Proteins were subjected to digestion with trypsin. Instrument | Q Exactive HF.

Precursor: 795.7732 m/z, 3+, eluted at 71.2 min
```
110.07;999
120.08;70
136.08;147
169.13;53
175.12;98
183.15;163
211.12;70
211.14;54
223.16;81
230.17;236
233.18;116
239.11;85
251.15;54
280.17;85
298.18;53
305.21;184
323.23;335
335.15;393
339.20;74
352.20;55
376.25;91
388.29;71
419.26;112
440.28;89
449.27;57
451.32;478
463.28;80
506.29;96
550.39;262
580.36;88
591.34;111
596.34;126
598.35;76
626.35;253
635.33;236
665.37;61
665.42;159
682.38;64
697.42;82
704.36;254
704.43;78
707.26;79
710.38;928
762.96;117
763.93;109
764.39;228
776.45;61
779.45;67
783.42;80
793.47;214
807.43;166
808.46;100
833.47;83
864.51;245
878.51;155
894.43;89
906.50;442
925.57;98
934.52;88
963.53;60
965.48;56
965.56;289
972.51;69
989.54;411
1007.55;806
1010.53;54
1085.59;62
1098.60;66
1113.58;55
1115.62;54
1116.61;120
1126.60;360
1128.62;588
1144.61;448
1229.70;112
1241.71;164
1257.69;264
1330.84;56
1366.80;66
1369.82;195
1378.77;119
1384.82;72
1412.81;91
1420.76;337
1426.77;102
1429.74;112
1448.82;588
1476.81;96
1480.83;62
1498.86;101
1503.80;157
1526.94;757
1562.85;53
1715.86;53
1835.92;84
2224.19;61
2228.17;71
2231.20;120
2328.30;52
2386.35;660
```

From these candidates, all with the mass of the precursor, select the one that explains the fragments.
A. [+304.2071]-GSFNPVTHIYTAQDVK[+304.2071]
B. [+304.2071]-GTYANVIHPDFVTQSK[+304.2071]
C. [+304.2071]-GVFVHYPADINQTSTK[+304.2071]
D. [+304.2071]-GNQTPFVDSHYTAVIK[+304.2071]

Candidate A: [+304.2071]-GSFNPVTHIYTAQDVK[+304.2071].

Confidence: 99%
Fragment assignments:
- H immonium, 110.07
- F immonium, 120.08
- Y immonium, 136.08
- internal TH-CO, 211.12
- internal HI-CO, 223.16
- internal TH, 239.11
- internal HI, 251.15
- internal PVT-H2O, 280.17
- internal PVT, 298.18
- tag ion, 305.21
- internal THI, 352.20
- b2, 449.27
- y1, 451.32
- y2, 550.39
- b3, 596.34
- y3, 665.42
- a4, 682.38
- b4, 710.38
- y4-NH3, 776.45
- y4, 793.47
- b5, 807.43
- y5, 864.51
- a6, 878.51
- b6, 906.50
- y6, 965.56
- b7-H2O, 989.54
- b7, 1007.55
- a8, 1116.61
- b8-H2O, 1126.60
- y7, 1128.62
- b8, 1144.61
- a9, 1229.70
- y8, 1241.71
- b9, 1257.69
- y9, 1378.77
- b10, 1420.76
- b11-H2O, 1503.80
- b14, 1835.92